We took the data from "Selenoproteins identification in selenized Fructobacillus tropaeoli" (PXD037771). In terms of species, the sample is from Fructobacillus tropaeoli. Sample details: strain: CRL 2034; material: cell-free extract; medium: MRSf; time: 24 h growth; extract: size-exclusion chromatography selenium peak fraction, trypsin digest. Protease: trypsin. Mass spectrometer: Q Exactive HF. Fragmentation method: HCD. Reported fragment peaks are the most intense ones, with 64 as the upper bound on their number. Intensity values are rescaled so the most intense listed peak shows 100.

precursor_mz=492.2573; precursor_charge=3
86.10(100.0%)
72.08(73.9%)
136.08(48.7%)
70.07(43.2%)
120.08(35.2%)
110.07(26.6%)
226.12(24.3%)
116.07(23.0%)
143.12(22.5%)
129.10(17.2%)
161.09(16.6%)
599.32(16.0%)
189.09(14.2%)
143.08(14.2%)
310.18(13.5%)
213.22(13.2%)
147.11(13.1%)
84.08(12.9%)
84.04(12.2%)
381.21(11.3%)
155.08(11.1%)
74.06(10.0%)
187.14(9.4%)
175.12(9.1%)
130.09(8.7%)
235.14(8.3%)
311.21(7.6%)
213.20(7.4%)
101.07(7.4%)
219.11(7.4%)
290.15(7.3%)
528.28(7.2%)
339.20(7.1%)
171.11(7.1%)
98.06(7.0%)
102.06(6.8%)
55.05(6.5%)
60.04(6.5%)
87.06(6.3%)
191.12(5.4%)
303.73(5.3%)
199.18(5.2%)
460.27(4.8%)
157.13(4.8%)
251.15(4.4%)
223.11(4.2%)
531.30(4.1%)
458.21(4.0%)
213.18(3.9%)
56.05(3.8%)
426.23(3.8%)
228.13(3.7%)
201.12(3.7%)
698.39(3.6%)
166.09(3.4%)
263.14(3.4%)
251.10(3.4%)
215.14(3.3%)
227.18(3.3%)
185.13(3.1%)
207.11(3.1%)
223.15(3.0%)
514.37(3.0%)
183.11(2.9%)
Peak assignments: 147.11 = y1; 74.06 = y1^2; 310.18 = y2; 381.21 = y3; 528.28 = y4; 599.32 = y5; 698.39 = y6; 189.09 = b2; 129.10 = y1-H2O; 130.09 = y1-NH3; 60.04 = a1; 161.09 = a2; 143.12 = internal VA-CO; 155.08 = internal PG; 157.13 = internal AI-CO; 171.11 = internal VA; 183.11 = internal IS-H2O; 185.13 = internal AI; 191.12 = internal AF-CO; 201.12 = internal IS; 219.11 = internal AF; 223.11 = internal SY-CO; 226.12 = internal PGA; 235.14 = internal YV-CO; 251.10 = internal SY; 263.14 = internal YV; 290.15 = internal AFA; 339.20 = internal PGAI; 426.23 = internal PGAIS; 70.07 = immonium P; 72.08 = immonium V; 84.08 = immonium K-NH3; 86.10 = immonium L/I; 120.08 = immonium F; 136.08 = immonium Y
Best candidate: STPGAISYVAFAYK [0.99]
PTMs: none; Theoretical neutral mass: 1473.7504 Da; Intensity explained: 73%; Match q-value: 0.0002; Stretches of unproven order: S1-T2, P3-Y8